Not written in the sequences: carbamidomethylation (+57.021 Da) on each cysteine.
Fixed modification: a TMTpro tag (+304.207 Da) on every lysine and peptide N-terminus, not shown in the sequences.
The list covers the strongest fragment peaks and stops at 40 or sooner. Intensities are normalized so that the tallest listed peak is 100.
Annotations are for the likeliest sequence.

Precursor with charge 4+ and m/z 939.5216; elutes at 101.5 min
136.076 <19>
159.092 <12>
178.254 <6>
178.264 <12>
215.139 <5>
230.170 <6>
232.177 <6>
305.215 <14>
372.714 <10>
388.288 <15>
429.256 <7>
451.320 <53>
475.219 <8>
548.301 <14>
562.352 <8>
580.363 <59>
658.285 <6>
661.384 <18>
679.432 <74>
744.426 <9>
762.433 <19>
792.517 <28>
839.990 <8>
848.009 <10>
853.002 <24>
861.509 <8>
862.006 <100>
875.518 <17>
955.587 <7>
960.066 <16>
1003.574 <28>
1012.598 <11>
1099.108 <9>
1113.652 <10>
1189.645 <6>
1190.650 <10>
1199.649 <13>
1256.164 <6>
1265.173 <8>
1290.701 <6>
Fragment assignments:
451.32 → y1+
580.36 → y2+
679.43 → y3+
792.52 → y4+
955.59 → y5+
1012.60 → y6+
1113.65 → y7+
548.30 → b2+
661.38 → b3+
762.43 → b4+
875.52 → b5+
1003.57 → b6+
1189.65 → b7+
1290.70 → b8+
862.01 → b9++
960.07 → b11++
1099.11 → b13++
1199.65 → b16++
1265.17 → b17++
562.35 → y2-H2O+
744.43 → b4-H2O+
853.00 → b9-H2O++
1190.65 → b16-H2O++
1256.16 → b17-H2O++
215.14 → internal-IT
475.22 → internal-PVYD
136.08 → Imm-Y
159.09 → Imm-W
305.22 → cleaved tag
First choice: NEITLQWTKPVYDGGSMITGYIVEK (99%)
Molecular formula: C153[13C]21H275N33[15N]6O49S | Monoisotopic mass: 3754.0473 Da | Backbone bonds with an ion: 19 of 24 | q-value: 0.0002 | From protein: Titin (Ttn, A2ASS6) | Precursor neutral mass: 3754.057 Da

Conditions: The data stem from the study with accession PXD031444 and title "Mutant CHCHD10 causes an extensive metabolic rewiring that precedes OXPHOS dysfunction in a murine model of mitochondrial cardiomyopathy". Sampled organism(s): Mus musculus. Sample conditions: material: heart. Proteins were proteolysed with trypsin. For these measurements the instrument was Orbitrap Fusion Lumos and fragmentation was done by HCD.